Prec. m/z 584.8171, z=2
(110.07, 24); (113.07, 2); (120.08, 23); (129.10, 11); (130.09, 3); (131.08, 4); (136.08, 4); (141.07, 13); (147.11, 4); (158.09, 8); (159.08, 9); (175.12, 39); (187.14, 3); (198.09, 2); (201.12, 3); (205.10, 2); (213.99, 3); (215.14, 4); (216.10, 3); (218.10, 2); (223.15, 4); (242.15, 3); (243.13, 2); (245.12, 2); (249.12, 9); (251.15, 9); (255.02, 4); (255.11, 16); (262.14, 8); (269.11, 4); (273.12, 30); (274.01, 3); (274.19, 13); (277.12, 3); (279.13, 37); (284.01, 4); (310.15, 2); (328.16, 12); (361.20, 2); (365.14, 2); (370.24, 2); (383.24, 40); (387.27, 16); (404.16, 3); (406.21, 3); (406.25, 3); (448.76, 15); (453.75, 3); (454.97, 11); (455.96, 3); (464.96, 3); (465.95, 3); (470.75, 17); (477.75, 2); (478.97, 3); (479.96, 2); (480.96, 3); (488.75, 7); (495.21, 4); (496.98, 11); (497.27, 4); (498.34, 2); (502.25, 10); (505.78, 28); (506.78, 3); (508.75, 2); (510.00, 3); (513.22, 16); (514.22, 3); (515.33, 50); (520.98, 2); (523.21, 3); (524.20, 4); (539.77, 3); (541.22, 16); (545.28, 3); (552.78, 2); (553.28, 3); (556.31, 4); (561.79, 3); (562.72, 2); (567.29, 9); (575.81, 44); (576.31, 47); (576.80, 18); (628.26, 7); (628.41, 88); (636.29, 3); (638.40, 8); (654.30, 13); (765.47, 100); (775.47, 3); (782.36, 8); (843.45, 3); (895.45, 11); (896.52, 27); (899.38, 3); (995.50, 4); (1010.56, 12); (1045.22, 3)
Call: GTNMHLQLVR (confidence 99%)
Molecular formula: C49H85N17O14S
Matched intensity: 70%
From protein: N-terminal EF-hand calcium-binding protein 2 (NECAB2, Q7Z6G3)
Species: Homo sapiens
Observed mass: 1167.620 Da
Identified fragments: {"y1": 175.12, "y2": 274.19, "y3": 387.27, "y4": 515.33, "y5": 628.41, "y6": 765.47, "y6++": 383.24, "y7": 896.52, "y7++": 448.76, "y8": 1010.56, "y8++": 505.78, "y9++": 556.31, "b2": 159.08, "b3": 273.12, "b4": 404.16, "b5": 541.22, "b6": 654.30, "b7": 782.36, "b8": 895.45, "y1-NH3": 158.09, "y3-NH3": 370.24, "y8-NH3++": 497.27, "b2-H2O": 141.07, "b3-H2O": 255.11, "b5-H2O": 523.21, "b5-NH3": 524.20, "b6-H2O": 636.29, "b9-H2O++": 488.75, "a2": 131.08, "a3": 245.12, "a5": 513.22, "p-H2O++": 575.81, "p-NH3++": 576.31, "int(TN-H2O)": 198.09, "int(TN)": 216.10, "int(HL-CO)": 223.15, "int(LQ)": 242.15, "int(HL)": 251.15, "int(MH)": 269.11, "imm H": 110.07}

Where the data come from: The analysed material came from Homo sapiens. The data were collected using HCD fragmentation.